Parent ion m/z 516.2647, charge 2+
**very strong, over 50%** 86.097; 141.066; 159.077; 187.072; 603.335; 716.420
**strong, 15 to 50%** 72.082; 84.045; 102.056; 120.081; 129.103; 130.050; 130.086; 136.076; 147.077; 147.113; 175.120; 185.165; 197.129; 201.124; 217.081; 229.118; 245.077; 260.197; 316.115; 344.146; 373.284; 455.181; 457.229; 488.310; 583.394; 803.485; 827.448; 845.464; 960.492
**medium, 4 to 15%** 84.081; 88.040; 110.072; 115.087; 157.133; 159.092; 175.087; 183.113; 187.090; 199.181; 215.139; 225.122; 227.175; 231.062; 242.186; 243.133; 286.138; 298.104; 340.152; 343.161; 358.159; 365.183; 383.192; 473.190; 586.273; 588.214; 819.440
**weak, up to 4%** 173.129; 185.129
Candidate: ADELDDLLK
Assignment confidence: very high
Molecular formula: C44H74N10O18
Calculated mass: 1030.5183 Da
Intensity explained: 65%
Cleavages seen: 8 of 8
Taxon: Sordaria macrospora
Observed mass: 1030.515 Da
Stretches of unproven order: none
Peak identities:
imm(E-H2O): 84.045
imm(K-NH3): 84.081
imm(L/I): 86.097
imm(D): 88.040
imm(E): 102.056
y(1)-H2O: 129.103
y(1)-NH3: 130.086
y(1): 147.113
a(2): 159.077
b(2): 187.072
internal LL-CO: 199.181
internal LD-CO: 201.124
internal EL-CO: 215.139
internal DE-CO: 217.081
internal EL-H2O: 225.122
internal LL: 227.175
internal LD: 229.118
internal DD: 231.062
y(2)-H2O: 242.186
internal EL: 243.133
internal DE: 245.077
y(2): 260.197
b(3)-H2O: 298.104
b(3): 316.115
internal DEL-H2O: 340.152
internal LDD: 344.146
internal DEL: 358.159
y(3): 373.284
internal LDDL: 457.229
internal DELD: 473.190
y(4): 488.310
y(5): 603.335
y(6): 716.420
y(7)-H2O: 827.448
y(7): 845.464
y(8): 960.492

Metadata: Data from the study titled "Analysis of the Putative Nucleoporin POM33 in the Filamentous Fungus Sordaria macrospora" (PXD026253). The specimen is from Sordaria macrospora. Sample conditions: material: mycelium; medium: biomalt maize medium (BMM), liquid; time: 3 days growth; extract: anti-TagRFP-T pulldown, in-gel tryptic digest. Proteins were subjected to digestion with trypsin. Run on Q Exactive HF. The software merged each recognised isotope cluster into one peak at charge 1.